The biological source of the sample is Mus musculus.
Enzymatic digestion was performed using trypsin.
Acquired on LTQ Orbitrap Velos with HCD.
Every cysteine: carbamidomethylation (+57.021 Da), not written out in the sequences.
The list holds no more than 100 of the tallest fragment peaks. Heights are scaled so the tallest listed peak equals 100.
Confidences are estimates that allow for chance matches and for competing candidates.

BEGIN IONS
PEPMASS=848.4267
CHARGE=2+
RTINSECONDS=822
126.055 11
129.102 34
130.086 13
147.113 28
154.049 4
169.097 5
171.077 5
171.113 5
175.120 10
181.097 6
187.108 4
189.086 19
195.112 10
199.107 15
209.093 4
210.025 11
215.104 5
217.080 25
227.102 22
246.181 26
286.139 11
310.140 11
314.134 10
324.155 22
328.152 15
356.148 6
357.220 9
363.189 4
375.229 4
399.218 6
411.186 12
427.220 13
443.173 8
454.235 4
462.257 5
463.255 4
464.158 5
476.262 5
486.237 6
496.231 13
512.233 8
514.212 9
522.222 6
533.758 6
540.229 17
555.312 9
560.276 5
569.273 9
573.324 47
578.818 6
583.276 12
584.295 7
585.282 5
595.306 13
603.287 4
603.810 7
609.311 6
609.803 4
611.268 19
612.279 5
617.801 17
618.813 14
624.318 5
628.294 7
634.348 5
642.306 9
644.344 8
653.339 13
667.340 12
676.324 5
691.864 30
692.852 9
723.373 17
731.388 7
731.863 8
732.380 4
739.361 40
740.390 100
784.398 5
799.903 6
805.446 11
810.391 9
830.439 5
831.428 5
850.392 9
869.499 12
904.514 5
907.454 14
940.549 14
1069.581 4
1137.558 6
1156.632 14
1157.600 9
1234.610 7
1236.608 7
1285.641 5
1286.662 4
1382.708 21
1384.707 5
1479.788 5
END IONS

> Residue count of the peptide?
16 residues long.

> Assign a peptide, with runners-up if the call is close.
- SEPPESEAKPAPTEVK [0.99]

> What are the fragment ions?
129.102 y(1)-H2O; 130.086 y(1)-NH3; 147.113 y(1); 169.097 int PA; 171.113 int PT-CO; 181.097 int PT-H2O; 189.086 a(2); 195.112 int PP; 199.107 int PT; 209.093 int EP-H2O; 217.080 b(2); 227.102 int EP; 246.181 y(2); 286.139 a(3); 310.140 int PTE-H2O; 314.134 b(3); 324.155 int EPP; 328.152 int PTE; 357.220 y(3)-H2O; 375.229 y(3); 411.186 b(4); 427.220 int PTEV; 443.173 int PESE; 462.257 y(9)-NH3++; 476.262 y(4); 512.233 a(5); 514.212 int PESEA; 522.222 b(5)-H2O; 540.229 b(5); 555.312 y(5)-H2O; 573.324 y(5); 578.818 y(11)++; 595.306 int PAPTEV; 611.268 int PPESEA; 642.306 int PESEAK; 691.864 y(13)++; 731.388 y(14)-H2O++; 731.863 y(14)-NH3++; 740.390 y(14)++; 869.499 y(8); 940.549 y(9); 1069.581 y(10); 1156.632 y(11); 1285.641 y(12); 1382.708 y(13); 1479.788 y(14)

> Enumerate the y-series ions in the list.
y1, y2, y3, y4, y5, y8, y9, y10, y11, y12, y13 and y14.

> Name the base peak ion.
m/z 740.390 represents y(14)++, namely the last 14 residues (PPESEAKPAPTEVK), charge 2+.

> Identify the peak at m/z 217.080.
Ion b(2) is the peak at m/z 217.080: the first 2 residues (SE), charge 1+.

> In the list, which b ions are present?
b2, b3, b4 and b5.